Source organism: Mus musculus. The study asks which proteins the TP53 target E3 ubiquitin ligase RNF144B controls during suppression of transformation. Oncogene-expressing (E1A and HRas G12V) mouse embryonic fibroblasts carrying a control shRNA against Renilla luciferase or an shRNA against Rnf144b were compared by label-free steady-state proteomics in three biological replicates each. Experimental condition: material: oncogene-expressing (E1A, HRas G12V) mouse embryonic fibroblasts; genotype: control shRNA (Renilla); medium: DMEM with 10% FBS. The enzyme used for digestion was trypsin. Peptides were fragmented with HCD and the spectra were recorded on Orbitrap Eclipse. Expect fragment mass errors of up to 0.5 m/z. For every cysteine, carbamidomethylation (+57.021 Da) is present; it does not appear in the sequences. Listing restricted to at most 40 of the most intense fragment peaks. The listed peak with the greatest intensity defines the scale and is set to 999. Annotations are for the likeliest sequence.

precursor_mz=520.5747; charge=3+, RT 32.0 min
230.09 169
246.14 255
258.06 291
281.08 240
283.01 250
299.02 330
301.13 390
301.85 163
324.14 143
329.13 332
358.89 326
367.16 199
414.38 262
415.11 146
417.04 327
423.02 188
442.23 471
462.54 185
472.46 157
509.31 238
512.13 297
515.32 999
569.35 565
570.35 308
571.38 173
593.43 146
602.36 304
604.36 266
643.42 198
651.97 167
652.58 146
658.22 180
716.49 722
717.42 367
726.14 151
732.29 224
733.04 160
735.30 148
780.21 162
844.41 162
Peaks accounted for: 246.14 y2 +VK, 512.13 y4 +HE, 569.35 y5 +G, 651.97 y11(2+), 732.29 y12(2+) +C, 258.06 b2 +PC, 329.13 b3 +A, 442.23 b4 +L, 602.36 b5 +C, 593.43 b10(2+), 658.22 b11(2+) +E, 230.09 a2, 301.13 a3, 358.89 y6(2+) or b6(2+), 423.02 y7(2+) or b7(2+), 716.49 y6 or b6, 844.41 y7 or b7
Peptide candidates: {"PCALCNQFGHEVK": "firm, 99%"}
Precursor mass error: +0.1 ppm
Intensity explained: 48%
Bond coverage: 9 of 12
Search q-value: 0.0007
Protein: 5'-3' exoribonuclease 2 (Xrn2, Q9DBR1)
Species: Mus musculus
Neutral mass: 1558.702 Da
Residues the ladder does not order: N6-F8, V12-K13